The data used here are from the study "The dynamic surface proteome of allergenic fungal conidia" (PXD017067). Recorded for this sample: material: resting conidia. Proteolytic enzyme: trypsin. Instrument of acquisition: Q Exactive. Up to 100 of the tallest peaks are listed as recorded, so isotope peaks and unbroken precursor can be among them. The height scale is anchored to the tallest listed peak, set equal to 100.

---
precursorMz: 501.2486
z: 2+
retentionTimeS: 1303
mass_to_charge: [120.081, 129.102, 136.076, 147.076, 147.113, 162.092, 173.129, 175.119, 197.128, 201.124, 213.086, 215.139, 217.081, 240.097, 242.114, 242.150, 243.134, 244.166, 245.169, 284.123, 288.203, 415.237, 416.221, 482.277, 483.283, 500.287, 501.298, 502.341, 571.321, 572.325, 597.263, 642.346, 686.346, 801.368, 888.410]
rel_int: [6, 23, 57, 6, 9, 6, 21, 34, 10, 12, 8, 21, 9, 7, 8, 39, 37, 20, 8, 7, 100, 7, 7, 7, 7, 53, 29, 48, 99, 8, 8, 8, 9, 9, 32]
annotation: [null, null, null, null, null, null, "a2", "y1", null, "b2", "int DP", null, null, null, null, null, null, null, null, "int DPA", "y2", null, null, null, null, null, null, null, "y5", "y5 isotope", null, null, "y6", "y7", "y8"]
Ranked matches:
1. ISDDPADIR	high, 99%
Mods: none; Formula: C41H68N12O17; Calculated mass: 1000.4825 Da; Protein: Laccase abr2 (abr2, E9RBR0); Location: 149-157; Specificity: one end was not made by the enzyme; Order taken from the database: P5-D7